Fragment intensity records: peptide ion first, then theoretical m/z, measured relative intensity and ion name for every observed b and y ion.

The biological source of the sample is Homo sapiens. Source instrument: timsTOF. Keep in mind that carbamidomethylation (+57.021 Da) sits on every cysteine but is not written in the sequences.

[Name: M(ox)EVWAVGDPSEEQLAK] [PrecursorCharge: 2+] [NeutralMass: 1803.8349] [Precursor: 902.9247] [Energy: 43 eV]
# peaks
901.46 | 100% <y8>; 1172.58 | 98% <y11>; 562.23 | 86% <b4>; 1016.49 | 77% <y9>; 376.15 | 76% <b3>
459.29 | 70% <y4>; 1073.51 | 68% <y10>; 633.27 | 58% <b5>; 732.34 | 51% <b6>; 904.39 | 50% <b8>
804.41 | 39% <y7>; 789.36 | 30% <b7>; 1243.62 | 29% <y12>

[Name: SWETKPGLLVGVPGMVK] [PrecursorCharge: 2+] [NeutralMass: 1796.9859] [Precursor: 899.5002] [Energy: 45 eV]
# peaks
403.16 | 100% <b3>; 531.30 | 100% <y5>; 899.54 | 78% <y9>; 899.46 | 64% <b8>; 687.39 | 54% <y7>
729.36 | 51% <b6>; 1166.70 | 42% <y12>; 786.45 | 37% <y8>; 1069.64 | 33% <y11>; 1267.70 | 30% <b12>
504.21 | 28% <b4>

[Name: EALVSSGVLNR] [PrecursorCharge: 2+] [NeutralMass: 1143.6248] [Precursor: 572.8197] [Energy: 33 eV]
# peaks
732.40 | 100% <y7>; 831.47 | 85% <y8>; 558.34 | 76% <y5>; 314.17 | 67% <b3>; 645.37 | 47% <y6>
944.55 | 43% <y9>; 201.09 | 31% <b2>; 644.32 | 30% <b7>; 402.25 | 27% <y3>; 1015.59 | 12% <y10>
413.24 | 11% <b4>

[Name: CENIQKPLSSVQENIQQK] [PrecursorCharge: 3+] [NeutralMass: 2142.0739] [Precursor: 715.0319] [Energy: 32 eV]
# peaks
773.36 | 100% <b6>; 579.28 | 72% <b10 2+>; 645.27 | 68% <b5>; 870.41 | 58% <b7>; 870.93 | 58% <b15 2+>
493.77 | 56% <y8 2+>; 814.39 | 52% <b14 2+>; 404.12 | 49% <b3>; 887.46 | 49% <y7>; 580.80 | 47% <y10 2+>
685.87 | 44% <y12 2+>; 749.91 | 44% <y13 2+>; 435.71 | 42% <b7 2+>; 927.51 | 40% <y16 2+>; 290.08 | 37% <b2>
275.17 | 37% <y2>; 983.50 | 35% <b8>; 759.40 | 30% <y6>; 517.21 | 28% <b4>; 992.03 | 28% <y17 2+>
813.94 | 28% <y14 2+>; 630.36 | 26% <y5>; 1273.67 | 12% <y11>; 516.31 | 11% <y4>; 1370.73 | 5% <y12>

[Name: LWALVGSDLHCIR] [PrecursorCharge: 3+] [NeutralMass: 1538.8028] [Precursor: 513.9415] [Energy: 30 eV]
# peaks
585.31 | 100% <y10 2+>; 479.23 | 88% <y8 2+>; 349.69 | 75% <y5 2+>; 293.15 | 66% <y4 2+>; 698.38 | 62% <y5>
957.46 | 51% <y8>; 450.72 | 50% <y7 2+>; 585.29 | 47% <y4>; 371.21 | 41% <b3>; 813.40 | 37% <y6>
528.77 | 34% <y9 2+>; 448.23 | 14% <y3>; 1056.53 | 6% <y9>

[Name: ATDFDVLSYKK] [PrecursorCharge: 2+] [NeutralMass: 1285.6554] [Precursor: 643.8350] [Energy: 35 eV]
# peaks
438.27 | 100% <y3>; 852.48 | 99% <y7>; 638.39 | 92% <y5>; 999.55 | 90% <y8>; 649.28 | 85% <b6>
737.46 | 58% <y6>; 1215.63 | 53% <y10>; 550.21 | 49% <b5>; 762.37 | 32% <b7>; 1114.58 | 32% <y9>
525.30 | 15% <y4>

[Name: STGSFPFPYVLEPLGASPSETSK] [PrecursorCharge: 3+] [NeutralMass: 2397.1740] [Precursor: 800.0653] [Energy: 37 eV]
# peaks
821.38 | 100% <b8>; 837.93 | 61% <y16 2+>; 735.35 | 44% <y7>; 432.21 | 37% <y9 2+>; 1422.69 | 33% <b13>
1073.55 | 28% <y11>; 863.41 | 24% <y9>; 976.49 | 10% <y10>; 789.41 | 5% <y15 2+>